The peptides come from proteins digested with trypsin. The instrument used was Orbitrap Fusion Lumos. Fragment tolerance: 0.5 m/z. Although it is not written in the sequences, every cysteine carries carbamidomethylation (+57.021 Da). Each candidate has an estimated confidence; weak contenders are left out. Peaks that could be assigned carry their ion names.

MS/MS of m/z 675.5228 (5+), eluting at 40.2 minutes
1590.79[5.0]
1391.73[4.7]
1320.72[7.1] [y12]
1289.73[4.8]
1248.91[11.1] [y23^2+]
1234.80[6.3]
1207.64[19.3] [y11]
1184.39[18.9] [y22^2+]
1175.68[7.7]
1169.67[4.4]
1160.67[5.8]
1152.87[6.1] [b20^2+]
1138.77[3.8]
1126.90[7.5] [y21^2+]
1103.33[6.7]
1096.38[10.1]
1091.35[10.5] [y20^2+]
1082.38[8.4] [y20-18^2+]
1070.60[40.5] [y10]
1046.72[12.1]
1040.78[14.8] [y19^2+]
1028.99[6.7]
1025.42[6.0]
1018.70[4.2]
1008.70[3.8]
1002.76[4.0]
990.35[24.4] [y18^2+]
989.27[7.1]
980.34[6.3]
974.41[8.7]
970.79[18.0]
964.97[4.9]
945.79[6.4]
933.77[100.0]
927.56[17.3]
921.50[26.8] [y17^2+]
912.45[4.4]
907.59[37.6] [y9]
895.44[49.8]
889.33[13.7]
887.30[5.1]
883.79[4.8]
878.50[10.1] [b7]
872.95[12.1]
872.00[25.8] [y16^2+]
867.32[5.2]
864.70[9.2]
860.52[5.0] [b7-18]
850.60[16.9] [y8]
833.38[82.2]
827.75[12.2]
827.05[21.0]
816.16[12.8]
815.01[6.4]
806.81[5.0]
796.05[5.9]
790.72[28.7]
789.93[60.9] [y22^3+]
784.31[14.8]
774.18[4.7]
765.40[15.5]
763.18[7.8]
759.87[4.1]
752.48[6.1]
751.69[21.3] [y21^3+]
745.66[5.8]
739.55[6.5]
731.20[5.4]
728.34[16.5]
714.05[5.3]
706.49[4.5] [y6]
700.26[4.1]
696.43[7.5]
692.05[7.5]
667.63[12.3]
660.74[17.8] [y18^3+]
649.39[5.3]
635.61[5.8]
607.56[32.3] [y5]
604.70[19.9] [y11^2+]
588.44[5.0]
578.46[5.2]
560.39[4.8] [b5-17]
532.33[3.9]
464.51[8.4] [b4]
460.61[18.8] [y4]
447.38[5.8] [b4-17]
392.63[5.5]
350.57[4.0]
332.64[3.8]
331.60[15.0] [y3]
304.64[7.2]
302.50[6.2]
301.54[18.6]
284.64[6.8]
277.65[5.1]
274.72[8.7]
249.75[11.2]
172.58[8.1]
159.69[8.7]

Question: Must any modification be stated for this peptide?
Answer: Modifications to report: none.

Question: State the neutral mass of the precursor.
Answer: In daltons, 3372.578, from (m/z − 1.00728) × 5.

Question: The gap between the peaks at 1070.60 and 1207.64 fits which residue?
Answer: The observed gap, 137.04, agrees with the residue mass of histidine (H), 137.06.

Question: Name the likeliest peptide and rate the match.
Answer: NGEYLDWEDATTHVLTHALHYGSGVFEGVR (very strong)

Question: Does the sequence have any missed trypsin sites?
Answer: There are none.

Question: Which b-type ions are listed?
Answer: b4, b7 and b20.

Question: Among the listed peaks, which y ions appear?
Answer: y3, y4, y5, y6, y8, y9, y10, y11, y12, y16, y17, y18, y19, y20, y21, y22 and y23.